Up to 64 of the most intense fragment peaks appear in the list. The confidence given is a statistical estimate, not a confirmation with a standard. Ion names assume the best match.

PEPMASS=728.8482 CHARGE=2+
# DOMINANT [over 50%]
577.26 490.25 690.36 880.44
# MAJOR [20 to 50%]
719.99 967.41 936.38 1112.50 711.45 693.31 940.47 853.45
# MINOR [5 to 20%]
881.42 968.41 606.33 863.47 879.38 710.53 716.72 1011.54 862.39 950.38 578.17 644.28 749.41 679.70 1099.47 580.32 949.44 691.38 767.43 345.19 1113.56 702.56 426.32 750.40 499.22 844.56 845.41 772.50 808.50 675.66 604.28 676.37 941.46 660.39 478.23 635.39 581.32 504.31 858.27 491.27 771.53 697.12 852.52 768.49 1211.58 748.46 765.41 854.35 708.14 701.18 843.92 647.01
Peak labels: b3 = 345.19; y4 = 490.25; y4 M+1 = 491.27; b5-H2O = 499.22; y5 = 577.26; y5 M+1 = 578.17; b6 = 604.28; y11++ = 606.33; y6 = 690.36; y6 M+1 = 691.38; p-H2O++ = 719.99; b7-H2O = 749.41; b7 = 767.43; b7 M+1 = 768.49; a8 = 852.52; y7 = 853.45; y7 M+1 = 854.35; b8-H2O = 862.39; b8-NH3 = 863.47; b8 = 880.44; b8 M+1 = 881.42; y8 = 940.47; y8 M+1 = 941.46; b9-H2O = 949.44; b9-NH3 = 950.38; b9 = 967.41; b9 M+1 = 968.41; y9 = 1011.54; y10 = 1112.50; y10 M+1 = 1113.56; y11 = 1211.58
Shortlist:
1. NMVTASYISPAM(ox)R [0.99]
PTMs: oxidation on M12
Elemental formula: C61H101N17O20S2
Monoisotopic mass: 1455.6850 Da
Error: -2.2 ppm
Explained intensity: 67%
Neutral mass: 1455.682 Da
Residues whose order the peaks leave open: N1-M2, P10-R13

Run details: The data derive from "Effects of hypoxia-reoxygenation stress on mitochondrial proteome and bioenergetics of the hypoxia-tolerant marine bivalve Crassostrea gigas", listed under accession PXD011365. The sample material stems from Magallana gigas. The sample: material: gill mitochondria; extract: phosphoprotein-enriched mitochondrial proteins. Enzymatic digestion was performed using trypsin. Fragment masses are of low resolution, good to about 0.5 m/z.